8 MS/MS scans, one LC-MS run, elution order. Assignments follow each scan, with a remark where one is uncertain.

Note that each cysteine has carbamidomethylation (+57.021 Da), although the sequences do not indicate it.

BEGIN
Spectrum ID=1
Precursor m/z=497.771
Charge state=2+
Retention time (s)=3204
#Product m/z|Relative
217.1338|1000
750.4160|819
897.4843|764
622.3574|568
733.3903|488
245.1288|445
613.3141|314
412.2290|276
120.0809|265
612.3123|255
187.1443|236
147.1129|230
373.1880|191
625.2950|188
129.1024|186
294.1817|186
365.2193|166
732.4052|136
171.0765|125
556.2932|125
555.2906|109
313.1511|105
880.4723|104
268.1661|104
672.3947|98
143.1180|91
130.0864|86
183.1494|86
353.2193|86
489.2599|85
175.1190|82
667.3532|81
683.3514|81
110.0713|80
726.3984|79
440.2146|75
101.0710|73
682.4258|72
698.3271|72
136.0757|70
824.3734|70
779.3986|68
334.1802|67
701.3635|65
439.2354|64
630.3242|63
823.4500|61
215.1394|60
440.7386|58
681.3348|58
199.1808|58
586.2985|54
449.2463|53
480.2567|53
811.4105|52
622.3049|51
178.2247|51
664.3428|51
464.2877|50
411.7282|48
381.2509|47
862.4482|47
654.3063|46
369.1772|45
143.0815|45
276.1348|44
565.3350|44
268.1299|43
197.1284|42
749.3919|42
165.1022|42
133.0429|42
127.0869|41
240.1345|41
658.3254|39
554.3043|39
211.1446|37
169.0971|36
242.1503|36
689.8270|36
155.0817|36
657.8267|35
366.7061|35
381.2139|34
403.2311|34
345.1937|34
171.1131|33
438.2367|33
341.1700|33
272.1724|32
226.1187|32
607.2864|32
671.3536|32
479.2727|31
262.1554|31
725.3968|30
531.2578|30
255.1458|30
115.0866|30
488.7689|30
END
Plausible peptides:
1) PFQGTVAFK (prob. 0.99)
Modifications: none; Theoretical neutral mass: 993.5284 Da; Order not shown by the fragments: none
Interpreted peaks:
Q immonium: 101.0710
F immonium: 120.0809
y1-18: 129.1024
y1-17: 130.0864
int(VA-28): 143.1180
y1: 147.1129
int(VA): 171.1131
a2: 217.1338
b2: 245.1288
int(FQ): 276.1348
y2: 294.1817
a3: 345.1937
y3: 365.2193
y7-18^2: 366.7061
b3: 373.1880
y8^2: 449.2463
y4: 464.2877
p-18^2: 488.7689
p-17^2: 489.2599
b5: 531.2578
y5: 565.3350
b6-18: 612.3123
y6: 622.3574
b6: 630.3242
b7-18: 683.3514
b7: 701.3635
y7-18: 732.4052
y7-17: 733.3903
y7: 750.4160
y8: 897.4843

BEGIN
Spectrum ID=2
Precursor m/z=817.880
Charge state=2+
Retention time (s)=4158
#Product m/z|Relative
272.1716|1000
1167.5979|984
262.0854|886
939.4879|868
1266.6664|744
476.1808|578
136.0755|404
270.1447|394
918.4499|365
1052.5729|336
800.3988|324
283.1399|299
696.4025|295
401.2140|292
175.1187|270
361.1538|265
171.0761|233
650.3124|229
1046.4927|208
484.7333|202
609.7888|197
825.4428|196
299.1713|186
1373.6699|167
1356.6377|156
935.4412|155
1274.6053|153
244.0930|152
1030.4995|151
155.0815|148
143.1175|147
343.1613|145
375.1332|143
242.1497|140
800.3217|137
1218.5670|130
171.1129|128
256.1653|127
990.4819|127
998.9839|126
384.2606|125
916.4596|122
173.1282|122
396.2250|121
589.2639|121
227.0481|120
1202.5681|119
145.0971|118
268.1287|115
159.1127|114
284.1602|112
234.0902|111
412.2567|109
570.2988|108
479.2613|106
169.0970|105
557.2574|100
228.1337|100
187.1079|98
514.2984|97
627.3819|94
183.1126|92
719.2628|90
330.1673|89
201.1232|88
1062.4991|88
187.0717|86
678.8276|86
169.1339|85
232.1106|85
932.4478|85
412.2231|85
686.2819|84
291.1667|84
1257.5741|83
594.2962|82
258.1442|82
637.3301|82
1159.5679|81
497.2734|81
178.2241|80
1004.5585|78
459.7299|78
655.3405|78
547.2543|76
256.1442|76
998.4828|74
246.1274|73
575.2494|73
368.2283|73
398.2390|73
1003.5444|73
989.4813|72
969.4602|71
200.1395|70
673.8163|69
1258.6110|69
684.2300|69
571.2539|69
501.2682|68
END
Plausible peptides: unidentified

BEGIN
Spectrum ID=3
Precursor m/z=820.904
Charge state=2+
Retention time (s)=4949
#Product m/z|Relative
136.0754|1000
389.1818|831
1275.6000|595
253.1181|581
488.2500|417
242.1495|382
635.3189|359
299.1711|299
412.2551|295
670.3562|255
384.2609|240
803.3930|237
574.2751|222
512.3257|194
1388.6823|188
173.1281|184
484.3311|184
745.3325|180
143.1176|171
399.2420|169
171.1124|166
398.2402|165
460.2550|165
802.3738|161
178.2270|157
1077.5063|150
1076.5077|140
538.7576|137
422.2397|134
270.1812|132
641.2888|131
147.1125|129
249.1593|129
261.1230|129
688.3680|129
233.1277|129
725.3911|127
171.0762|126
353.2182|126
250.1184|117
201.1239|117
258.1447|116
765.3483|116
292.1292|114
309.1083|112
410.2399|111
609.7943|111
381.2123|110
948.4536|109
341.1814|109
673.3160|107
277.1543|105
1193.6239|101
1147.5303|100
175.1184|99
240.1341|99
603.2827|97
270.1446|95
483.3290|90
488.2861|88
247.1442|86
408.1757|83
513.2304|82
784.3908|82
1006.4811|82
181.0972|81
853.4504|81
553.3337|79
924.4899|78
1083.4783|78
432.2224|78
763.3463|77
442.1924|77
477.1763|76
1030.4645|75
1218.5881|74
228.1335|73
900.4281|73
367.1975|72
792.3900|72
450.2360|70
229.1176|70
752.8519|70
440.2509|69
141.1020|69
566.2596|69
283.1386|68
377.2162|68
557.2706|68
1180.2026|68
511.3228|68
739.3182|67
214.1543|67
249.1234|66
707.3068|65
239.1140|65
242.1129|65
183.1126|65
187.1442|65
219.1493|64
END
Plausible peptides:
1) VFLQM[Oxidation]PSEQAAGLYA (prob. 0.99)
Modifications: oxidation on M5; Theoretical neutral mass: 1639.7916 Da; Order not shown by the fragments: V1-F2, L3-Q4, P6-E8, Y14-A15
Interpreted peaks:
Y immonium: 136.0754
a2: 219.1493
int(AGL): 242.1495
b2: 247.1442
y2: 253.1181
int(LQM[Oxidation]): 389.1818
int(PSEQ): 442.1924
b4: 488.2861
int(PSEQA): 513.2304
b5: 635.3189
b7-17: 802.3738
b8: 948.4536
y10: 1006.4811
b9: 1076.5077
b9+i: 1077.5063
b10: 1147.5303
b11: 1218.5881
b12: 1275.6000
b13: 1388.6823

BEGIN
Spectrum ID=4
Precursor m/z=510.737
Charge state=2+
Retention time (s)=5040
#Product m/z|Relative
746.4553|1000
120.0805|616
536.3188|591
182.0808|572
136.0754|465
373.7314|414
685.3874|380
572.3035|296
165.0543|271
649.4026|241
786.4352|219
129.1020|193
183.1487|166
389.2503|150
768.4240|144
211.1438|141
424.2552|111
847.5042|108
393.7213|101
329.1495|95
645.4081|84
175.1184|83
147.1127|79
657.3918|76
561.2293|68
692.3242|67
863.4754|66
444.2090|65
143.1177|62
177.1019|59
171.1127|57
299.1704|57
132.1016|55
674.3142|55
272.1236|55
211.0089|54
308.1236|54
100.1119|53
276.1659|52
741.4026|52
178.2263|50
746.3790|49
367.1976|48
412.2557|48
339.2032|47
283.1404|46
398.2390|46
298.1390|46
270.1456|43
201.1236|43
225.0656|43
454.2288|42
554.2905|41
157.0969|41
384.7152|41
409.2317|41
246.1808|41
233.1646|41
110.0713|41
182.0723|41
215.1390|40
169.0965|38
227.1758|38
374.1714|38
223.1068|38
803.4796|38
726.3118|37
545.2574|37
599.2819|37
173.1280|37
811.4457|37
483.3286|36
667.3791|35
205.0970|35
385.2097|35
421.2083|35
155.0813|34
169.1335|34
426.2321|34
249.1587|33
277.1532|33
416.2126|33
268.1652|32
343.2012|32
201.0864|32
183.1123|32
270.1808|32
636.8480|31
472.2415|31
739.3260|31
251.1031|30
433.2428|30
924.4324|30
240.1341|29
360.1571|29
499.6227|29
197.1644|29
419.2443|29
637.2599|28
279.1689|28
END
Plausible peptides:
1) EAALSYGFY (prob. 0.80)
Interpreted peaks:
F immonium: 120.0805
Y immonium: 136.0754
y1: 182.0808
b2: 201.0864
b3: 272.1236
int(SYG): 308.1236
y2: 329.1495
b4-18: 367.1976
b4: 385.2097
int(LSYG): 421.2083
b5-18: 454.2288
b5: 472.2415
b7-18: 674.3142
b7: 692.3242

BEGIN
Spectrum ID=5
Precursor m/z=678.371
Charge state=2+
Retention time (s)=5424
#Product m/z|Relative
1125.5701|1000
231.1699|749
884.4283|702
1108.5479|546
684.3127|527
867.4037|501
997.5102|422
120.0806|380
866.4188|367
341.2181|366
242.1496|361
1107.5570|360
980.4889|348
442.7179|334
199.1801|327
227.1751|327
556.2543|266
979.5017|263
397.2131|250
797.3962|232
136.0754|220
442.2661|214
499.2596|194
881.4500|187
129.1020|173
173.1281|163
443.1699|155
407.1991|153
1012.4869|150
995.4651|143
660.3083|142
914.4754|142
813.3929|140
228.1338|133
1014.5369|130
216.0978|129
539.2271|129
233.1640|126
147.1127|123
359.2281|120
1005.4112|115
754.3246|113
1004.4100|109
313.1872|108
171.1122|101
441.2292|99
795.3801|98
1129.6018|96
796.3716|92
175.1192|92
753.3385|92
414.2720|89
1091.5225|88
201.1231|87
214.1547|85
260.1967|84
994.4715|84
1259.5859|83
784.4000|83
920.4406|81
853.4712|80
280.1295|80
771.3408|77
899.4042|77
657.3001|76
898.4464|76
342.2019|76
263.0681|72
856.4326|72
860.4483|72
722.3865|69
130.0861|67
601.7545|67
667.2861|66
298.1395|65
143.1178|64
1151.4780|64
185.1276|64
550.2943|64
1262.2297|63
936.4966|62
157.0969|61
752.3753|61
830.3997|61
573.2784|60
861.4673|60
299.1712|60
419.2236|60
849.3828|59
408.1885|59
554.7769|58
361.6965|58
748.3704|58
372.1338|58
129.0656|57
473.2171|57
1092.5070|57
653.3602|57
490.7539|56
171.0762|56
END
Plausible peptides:
1) ILNTPNCALQIV (prob. 0.99)
Modifications: only the fixed ones; Theoretical neutral mass: 1354.7279 Da; Order not shown by the fragments: P5-N6, I11-V12
Interpreted peaks:
int(AL): 185.1276
a2: 199.1801
int(LQ-28): 214.1547
int(NT): 216.0978
b2: 227.1751
int(LN): 228.1338
y2: 231.1699
int(LQ): 242.1496
int(ALQ): 313.1872
b3: 341.2181
y3-17: 342.2019
y3: 359.2281
int(PNC): 372.1338
a4: 414.2720
b4: 442.2661
int(PNCA): 443.1699
int(CALQ): 473.2171
int(PNCAL): 556.2543
b6: 653.3602
int(PNCALQ): 684.3127
b7-18: 795.3801
b7-17: 796.3716
b7: 813.3929
a8: 856.4326
b8-18: 866.4188
b8-17: 867.4037
b8: 884.4283
y8: 914.4754
b9-18: 979.5017
b9-17: 980.4889
b9: 997.5102
b10-18: 1107.5570
b10-17: 1108.5479
b10: 1125.5701

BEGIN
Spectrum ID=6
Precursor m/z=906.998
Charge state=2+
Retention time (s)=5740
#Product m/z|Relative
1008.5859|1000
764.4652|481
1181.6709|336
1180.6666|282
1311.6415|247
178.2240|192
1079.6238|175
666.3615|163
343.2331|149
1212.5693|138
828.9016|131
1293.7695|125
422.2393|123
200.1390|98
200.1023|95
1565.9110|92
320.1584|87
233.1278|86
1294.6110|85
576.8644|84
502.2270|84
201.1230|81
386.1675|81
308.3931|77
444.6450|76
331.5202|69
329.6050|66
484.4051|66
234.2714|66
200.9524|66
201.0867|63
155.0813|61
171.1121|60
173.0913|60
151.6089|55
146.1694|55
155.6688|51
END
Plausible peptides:
1) AFTAELTAPFPPVGAPVK (prob. 0.90)
Modifications: none; Theoretical neutral mass: 1811.9822 Da; Order not shown by the fragments: A1-T3, A4-L6, P9-F10, P11-A15, P16-K18
Interpreted peaks:
int(TA-18): 155.0813
int(TA): 173.0913
int(AE): 201.0867
b3: 320.1584
y3: 343.2331
int(PPVGA): 422.2393
b5-18: 502.2270
y8: 764.4652
y10: 1008.5859
y11: 1079.6238
y12: 1180.6666
y12+i: 1181.6709

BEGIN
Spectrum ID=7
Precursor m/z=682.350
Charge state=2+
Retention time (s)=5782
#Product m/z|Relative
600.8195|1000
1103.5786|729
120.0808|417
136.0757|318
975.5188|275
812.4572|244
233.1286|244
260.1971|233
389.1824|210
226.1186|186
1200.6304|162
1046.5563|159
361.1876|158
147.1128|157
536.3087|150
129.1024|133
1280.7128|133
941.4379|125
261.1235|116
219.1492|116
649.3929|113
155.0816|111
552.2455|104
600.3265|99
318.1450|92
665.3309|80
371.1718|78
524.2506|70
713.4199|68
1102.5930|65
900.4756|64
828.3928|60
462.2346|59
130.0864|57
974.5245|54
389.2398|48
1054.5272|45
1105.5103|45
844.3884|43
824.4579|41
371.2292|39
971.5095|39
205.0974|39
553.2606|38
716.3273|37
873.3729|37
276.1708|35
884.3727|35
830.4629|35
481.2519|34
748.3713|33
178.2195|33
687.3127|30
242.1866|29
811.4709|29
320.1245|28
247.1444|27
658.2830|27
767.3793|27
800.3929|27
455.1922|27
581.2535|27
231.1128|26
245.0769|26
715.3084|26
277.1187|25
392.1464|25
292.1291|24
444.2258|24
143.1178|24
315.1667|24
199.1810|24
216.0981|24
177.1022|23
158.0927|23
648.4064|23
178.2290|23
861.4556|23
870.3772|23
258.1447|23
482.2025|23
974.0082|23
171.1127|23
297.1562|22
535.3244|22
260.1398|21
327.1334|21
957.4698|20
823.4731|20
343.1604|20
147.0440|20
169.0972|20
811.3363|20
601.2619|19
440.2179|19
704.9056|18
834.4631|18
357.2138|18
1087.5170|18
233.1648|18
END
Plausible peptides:
1) YPGAYYIFQ[Deamidated]IK (prob. 0.99)
Modifications: deamidation on Q9; Theoretical neutral mass: 1362.6860 Da; Order not shown by the fragments: none
Interpreted peaks:
F immonium: 120.0808
y1-18: 129.1024
y1-17: 130.0864
Y immonium: 136.0757
y1: 147.1128
int(PG): 155.0816
int(PGA): 226.1186
a2: 233.1286
y2-18: 242.1866
y2: 260.1971
b2: 261.1235
int(FQ[Deamidated]): 277.1187
int(GAY): 292.1291
b3: 318.1450
int(YY): 327.1334
a4: 361.1876
b4-18: 371.1718
y3-18: 371.2292
b4: 389.1824
y3: 389.2398
int(YYI): 440.2179
int(GAYY): 455.1922
a5: 524.2506
y4: 536.3087
b5: 552.2455
y10^2: 600.8195
y5: 649.3929
int(PGAYYI): 665.3309
a6: 687.3127
b6: 715.3084
a7: 800.3929
y6: 812.4572
b7: 828.3928
y7: 975.5188
y8: 1046.5563
y9: 1103.5786
y10: 1200.6304

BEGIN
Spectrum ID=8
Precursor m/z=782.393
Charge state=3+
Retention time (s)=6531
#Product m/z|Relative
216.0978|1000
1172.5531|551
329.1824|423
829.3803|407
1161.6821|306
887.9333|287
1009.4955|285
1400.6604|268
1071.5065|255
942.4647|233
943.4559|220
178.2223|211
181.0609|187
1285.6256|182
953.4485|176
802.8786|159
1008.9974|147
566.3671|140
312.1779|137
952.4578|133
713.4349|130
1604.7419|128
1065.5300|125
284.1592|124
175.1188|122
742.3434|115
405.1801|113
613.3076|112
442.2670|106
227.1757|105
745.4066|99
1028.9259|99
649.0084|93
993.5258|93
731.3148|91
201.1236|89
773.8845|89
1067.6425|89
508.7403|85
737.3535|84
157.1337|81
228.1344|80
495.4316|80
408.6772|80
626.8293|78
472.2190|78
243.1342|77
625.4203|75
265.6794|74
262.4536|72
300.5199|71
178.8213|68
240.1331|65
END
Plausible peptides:
1) SQILEGLGFN[Deamidated]LTELSESDVHR (prob. 0.95)
Modifications: deamidation on N10; Theoretical neutral mass: 2344.1547 Da; Order not shown by the fragments: S1-Q2, G6-L7, G8-F9, S17-V19
Interpreted peaks:
y1: 175.1188
int(LS): 201.1236
b2: 216.0978
int(IL): 227.1757
int(GLG): 228.1344
int(LE): 243.1342
y2: 312.1779
b3: 329.1824
b4: 442.2670
y5: 613.3076
y6: 742.3434
y14^2: 802.8786
y7: 829.3803
y16^2: 887.9333
y8: 942.4647
y17-18^2: 943.4559
y17^2: 952.4578
y18^2: 1008.9974
y18^2+i: 1009.4955
y19^2: 1065.5300
y9: 1071.5065
y10: 1172.5531
y11: 1285.6256
y12: 1400.6604
y14: 1604.7419

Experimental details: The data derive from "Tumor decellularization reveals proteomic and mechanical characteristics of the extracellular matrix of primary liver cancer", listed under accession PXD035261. Derived from Homo sapiens. The study characterizes the extracellular matrix of primary liver cancers (hepatocellular carcinoma and cholangiocarcinoma) by decellularizing tumor and adjacent liver tissue and profiling the matrix proteome, alongside mechanical testing. Tumor and adjacent non-tumor matrix scaffolds from patients were analyzed by label-free proteomics, some with repeat injections. Digested with trypsin. MS instrument: Orbitrap Fusion Lumos | fragmentation: HCD.